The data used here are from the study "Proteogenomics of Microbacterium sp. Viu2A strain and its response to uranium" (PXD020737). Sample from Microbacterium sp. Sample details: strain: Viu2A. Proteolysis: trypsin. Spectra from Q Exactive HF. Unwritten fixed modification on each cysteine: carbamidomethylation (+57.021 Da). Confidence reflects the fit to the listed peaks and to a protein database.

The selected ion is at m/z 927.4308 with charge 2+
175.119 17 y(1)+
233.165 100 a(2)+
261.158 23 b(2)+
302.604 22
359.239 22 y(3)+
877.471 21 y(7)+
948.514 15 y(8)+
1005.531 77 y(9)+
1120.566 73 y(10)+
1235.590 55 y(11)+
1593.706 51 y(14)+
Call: FIDDQDN(+0.98)GAEEFLALR
Confidence: 99%
Elemental formula: C81H120N20O30
Calculated monoisotopic mass: 1852.8479 Da
Precursor mass error: -0.5 ppm
Matched intensity: 95%
Bond coverage: 8 of 15
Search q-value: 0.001
Neutral mass: 1852.847 Da
Order not fixed by the main ion series: F1-I2, D3-Q5, E10-L13, A14-L15